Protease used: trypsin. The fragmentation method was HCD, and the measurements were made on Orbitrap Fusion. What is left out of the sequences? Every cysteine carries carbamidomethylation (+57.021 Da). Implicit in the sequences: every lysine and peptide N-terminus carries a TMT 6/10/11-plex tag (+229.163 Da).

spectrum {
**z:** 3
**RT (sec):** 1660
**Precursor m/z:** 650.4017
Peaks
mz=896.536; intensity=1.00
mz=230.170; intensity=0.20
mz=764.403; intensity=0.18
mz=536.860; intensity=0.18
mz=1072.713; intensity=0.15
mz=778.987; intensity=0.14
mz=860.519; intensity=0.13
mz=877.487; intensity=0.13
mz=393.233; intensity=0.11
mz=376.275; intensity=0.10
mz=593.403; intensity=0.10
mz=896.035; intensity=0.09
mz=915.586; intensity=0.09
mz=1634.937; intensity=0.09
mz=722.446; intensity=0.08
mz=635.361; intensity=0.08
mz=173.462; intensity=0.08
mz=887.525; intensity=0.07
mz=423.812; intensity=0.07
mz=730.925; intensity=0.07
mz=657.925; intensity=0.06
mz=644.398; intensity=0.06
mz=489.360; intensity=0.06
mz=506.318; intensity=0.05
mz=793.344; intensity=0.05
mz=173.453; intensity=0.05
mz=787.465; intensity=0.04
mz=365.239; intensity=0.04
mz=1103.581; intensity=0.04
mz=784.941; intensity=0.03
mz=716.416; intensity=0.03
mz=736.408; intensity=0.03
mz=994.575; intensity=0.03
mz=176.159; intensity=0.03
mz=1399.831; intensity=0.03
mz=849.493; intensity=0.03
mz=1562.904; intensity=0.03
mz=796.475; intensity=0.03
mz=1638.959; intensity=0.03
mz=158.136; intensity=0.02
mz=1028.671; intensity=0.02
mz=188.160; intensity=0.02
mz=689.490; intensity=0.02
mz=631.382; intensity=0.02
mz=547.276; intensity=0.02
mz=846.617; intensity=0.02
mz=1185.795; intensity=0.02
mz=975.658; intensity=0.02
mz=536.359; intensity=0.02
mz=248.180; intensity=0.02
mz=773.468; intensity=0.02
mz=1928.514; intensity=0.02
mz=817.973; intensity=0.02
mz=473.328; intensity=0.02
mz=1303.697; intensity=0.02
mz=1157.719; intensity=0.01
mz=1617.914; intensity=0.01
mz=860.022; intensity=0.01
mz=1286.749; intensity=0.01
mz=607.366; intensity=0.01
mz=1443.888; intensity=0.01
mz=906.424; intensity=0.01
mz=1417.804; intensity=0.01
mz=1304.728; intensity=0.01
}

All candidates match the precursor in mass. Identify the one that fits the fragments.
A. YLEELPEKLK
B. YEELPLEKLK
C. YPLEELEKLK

A, i.e. YLEELPEKLK.

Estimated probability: 0.99
Ions assigned:
ion	m/z
y1 +K	376.275
y2 +L	489.360
y3 +K	846.617
y3^2	423.812
y4 +E	975.658
y5 +P	1072.713
y5^2	536.860
y6 +L	1185.795
y6^2	593.403
y7^2 +E	657.925
y8 +E	1443.888
y8^2	722.446
y9^2 +L	778.987
b1 +Y	393.233
b2 +L	506.318
b3 +E	635.361
b4 +E	764.403
b5 +L	877.487
b7 +PE	1103.581
b8^2 +K	730.925
b9^2 +L	787.465
a1	365.239
a3	607.366
a4	736.408
a5	849.493
prec-H2O^3	644.398
cleaved tag	230.170